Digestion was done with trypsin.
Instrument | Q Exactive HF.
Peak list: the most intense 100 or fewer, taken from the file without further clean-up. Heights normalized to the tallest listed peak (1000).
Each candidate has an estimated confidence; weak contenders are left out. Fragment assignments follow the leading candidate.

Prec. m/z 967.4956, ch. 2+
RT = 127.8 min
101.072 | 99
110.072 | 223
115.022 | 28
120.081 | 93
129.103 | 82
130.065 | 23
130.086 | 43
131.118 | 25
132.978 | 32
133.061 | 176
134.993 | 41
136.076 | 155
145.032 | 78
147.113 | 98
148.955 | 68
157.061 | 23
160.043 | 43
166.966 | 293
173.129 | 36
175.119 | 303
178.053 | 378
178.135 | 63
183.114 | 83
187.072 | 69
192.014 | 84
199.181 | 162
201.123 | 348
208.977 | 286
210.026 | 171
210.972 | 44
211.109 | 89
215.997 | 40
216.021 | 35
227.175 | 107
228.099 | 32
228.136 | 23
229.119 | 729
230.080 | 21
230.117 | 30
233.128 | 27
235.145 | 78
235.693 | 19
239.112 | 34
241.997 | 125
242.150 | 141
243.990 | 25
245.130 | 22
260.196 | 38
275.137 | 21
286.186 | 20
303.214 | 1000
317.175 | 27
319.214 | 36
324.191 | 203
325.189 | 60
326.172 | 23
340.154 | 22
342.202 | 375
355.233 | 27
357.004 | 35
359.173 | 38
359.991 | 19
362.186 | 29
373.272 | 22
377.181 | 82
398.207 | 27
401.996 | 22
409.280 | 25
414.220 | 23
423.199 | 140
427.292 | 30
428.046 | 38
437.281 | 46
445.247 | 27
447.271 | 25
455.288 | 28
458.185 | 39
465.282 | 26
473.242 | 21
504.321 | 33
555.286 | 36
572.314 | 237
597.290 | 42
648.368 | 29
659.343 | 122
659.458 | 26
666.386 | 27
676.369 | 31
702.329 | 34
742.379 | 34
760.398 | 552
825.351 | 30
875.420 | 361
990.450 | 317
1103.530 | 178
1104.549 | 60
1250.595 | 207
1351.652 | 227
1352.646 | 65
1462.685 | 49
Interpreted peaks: 175.119 = y1, 303.214 = y2, 572.314 = y5, 659.343 = y6, 760.398 = y7, 875.420 = y8, 990.450 = y9, 1103.530 = y10, 1250.595 = y11, 1351.652 = y12, 229.119 = b2, 342.202 = b3, 455.288 = b4, 286.186 = y2-NH3, 555.286 = y5-NH3, 742.379 = y7-H2O, 1462.685 = y13-NH3, 211.109 = b2-H2O, 324.191 = b3-H2O, 437.281 = b4-H2O, 666.386 = b6-H2O, 201.123 = a2, 427.292 = a4, 199.181 = LL-CO internal, 227.175 = LL internal, 242.150 = LQ internal, 355.233 = LLQ internal, 359.173 = QTF-H2O internal, 377.181 = QTF internal, 101.072 = immonium Q, 120.081 = immonium F, 1352.646 = y12 iso1
Proposed peptide: EVLLQTFLDDTSPGDKR (99%)
Modifications: none
Elemental formula: C84H136N22O30
Calculated monoisotopic mass: 1932.9793 Da
Cleavages seen: 13 of 16
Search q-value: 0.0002
Measured neutral mass: 1932.977 Da
Residues whose order the peaks leave open: E1-V2, P13-D15